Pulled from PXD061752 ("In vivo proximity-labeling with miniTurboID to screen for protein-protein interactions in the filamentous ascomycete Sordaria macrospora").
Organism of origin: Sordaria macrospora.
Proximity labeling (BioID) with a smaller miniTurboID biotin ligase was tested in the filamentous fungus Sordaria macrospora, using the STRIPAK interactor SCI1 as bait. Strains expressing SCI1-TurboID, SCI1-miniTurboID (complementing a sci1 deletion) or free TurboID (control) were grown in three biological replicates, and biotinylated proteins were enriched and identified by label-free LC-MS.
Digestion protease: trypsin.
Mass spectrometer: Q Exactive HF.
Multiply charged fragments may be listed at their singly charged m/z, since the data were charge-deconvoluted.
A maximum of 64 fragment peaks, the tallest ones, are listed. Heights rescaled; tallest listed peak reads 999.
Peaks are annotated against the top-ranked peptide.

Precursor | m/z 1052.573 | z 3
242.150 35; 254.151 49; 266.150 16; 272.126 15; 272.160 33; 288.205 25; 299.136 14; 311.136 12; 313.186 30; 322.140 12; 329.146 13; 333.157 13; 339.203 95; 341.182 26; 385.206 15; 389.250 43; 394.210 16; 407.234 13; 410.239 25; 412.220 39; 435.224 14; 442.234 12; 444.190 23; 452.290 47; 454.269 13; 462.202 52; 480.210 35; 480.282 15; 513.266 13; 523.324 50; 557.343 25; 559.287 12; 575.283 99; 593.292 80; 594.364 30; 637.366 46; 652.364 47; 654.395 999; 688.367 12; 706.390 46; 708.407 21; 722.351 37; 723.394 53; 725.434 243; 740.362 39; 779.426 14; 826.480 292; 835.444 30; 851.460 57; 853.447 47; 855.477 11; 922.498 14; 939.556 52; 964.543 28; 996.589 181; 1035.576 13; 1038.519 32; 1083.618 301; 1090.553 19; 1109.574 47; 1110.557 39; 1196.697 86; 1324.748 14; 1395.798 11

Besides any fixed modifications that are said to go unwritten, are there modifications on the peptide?
The answer is no.

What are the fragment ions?
242.150 (internal IQ), 254.151 (b3-H2O+), 266.150 (internal APP), 272.126 (internal AEA), 272.160 (b3+), 288.205 (y2+), 311.136 (internal EAQ-H2O), 313.186 (internal QLA), 322.140 (internal SAY), 329.146 (internal EAQ), 333.157 (internal FGQ), 339.203 (internal PIQ), 385.206 (internal LAEA), 389.250 (y3+), 410.239 (internal QAPI), 435.224 (b4+), 452.290 (internal PIQL), 480.282 (internal PPATL), 523.324 (internal PIQLA), 557.343 (y5+), 575.283 (b6-H2O+), 593.292 (b6+), 637.366 (y6-NH3+), 652.364 (internal PIQLAE), 654.395 (y6+), 688.367 (b7-H2O+), 706.390 (b7+), 708.407 (y7-NH3+), 725.434 (y7+), 826.480 (y8+), 835.444 (b8-H2O+), 853.447 (b8+), 939.556 (y9+), 996.589 (y10+), 1038.519 (b10+), 1083.618 (y11+), 1109.574 (b11+), 1196.697 (y12+), 1324.748 (y13+), 1395.798 (y14+)

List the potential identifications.
ISAYSALFGQAPIQLAEAQISGLTAPPATLR (very high)

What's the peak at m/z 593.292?
The peak at m/z 593.292 is assigned to b6+, which represents the first 6 residues (ISAYSA), charge 1+.

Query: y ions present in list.
y2, y3, y5, y6, y7, y8, y9, y10, y11, y12, y13 and y14.

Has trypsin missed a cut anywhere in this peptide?
Missed cleavages: none.

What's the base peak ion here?
m/z 654.395 corresponds to y6+, i.e. the last 6 residues (PPATLR), charge 1+.